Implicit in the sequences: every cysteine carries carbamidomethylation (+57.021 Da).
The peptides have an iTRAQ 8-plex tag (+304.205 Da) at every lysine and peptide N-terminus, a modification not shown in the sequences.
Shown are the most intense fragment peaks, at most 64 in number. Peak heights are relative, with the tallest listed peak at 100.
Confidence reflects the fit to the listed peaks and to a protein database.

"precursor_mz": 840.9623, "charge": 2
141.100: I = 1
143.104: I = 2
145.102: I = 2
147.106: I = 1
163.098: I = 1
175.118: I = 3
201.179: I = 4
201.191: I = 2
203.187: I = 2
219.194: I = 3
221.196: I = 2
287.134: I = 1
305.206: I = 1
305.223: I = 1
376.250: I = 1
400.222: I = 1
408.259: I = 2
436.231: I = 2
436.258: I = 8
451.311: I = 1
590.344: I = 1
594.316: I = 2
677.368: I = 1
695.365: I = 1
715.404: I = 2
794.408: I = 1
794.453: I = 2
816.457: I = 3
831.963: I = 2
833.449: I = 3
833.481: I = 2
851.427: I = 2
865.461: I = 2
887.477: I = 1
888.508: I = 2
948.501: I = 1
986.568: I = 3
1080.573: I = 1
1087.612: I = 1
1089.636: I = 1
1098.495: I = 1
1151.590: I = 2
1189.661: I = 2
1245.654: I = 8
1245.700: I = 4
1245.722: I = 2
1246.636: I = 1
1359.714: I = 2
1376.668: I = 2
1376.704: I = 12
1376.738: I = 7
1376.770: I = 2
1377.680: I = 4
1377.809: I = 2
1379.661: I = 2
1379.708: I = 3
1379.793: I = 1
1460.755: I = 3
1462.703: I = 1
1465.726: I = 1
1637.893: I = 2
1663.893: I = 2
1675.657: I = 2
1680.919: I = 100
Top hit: MGTTVATNALLER (confidence 0.99)
Modifications: only the fixed ones | Molecular formula: C64[13C]7H125N20[15N]O23S | Calculated monoisotopic mass: 1679.9183 Da | Precursor mass error: -4.9 ppm | Matched intensity: 59% | Cleavages seen: 9 of 12 | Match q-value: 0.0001 | Precursor neutral mass: 1679.910 Da | Order not shown by the fragments: G2-T3, L10-E12
Interpreted peaks:
parent	1680.919
b1	436.258
y12	1245.700
y1	175.118
y9	986.568
y7	816.457
parent-H2O++	831.963
a1	408.259
b9	1151.590
b5	794.453
y6	715.404
b6	865.461
b3	594.316
b4	695.365
y3-NH3	400.222
y2-NH3	287.134
b8	1080.573
b4-H2O	677.368
y8	887.477
y10	1087.612
b7-H2O	948.501

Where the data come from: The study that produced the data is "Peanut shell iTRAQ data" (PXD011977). The sample under study is from Arachis hypogaea. Conditions of this sample: run type: fraction series; material: shell; extract: high-pH reversed-phase peptide fraction; itraq channels: mixed treatment conditions. Cleavage enzyme: trypsin. Instrument for these spectra: TripleTOF 5600.